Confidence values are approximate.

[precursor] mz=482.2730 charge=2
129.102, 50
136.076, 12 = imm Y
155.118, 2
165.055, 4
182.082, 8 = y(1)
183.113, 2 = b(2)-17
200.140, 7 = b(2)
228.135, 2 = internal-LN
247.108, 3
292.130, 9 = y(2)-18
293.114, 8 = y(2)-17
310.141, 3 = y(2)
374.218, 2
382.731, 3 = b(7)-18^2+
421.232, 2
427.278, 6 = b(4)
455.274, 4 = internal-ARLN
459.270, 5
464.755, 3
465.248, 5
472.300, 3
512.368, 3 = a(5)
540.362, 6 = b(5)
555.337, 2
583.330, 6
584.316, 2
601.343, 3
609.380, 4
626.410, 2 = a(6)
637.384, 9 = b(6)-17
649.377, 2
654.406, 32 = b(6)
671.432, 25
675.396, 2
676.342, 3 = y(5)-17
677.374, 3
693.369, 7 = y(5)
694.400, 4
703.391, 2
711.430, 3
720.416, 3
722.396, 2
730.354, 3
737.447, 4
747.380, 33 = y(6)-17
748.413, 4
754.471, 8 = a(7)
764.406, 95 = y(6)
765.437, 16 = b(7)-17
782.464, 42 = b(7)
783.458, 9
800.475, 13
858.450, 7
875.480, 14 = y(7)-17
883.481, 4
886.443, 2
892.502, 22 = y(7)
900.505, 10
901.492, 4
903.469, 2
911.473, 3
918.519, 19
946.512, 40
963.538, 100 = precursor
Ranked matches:
* AKARLNQY [0.99]
Chemical formula: C42H70N14O12 | Calculated mass: 962.5298 Da | Error: +1.7 ppm | Share of listed intensity explained: 63% | Bond coverage: 7 of 7 | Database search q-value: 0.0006 | Protein match: ATP-dependent RNA helicase A (DHX9, Q08211) | Neutral mass: 962.531 Da | Stretches of unproven order: none

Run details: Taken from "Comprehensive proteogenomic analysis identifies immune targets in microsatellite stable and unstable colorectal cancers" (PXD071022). This one is from Homo sapiens. The sample: material: primary tumor tissue (colon); clinical group: colorectal adenocarcinoma; extract: HLA class I peptides (W6/32 immunoprecipitation). Protease: none. Instrument: Orbitrap Ascend.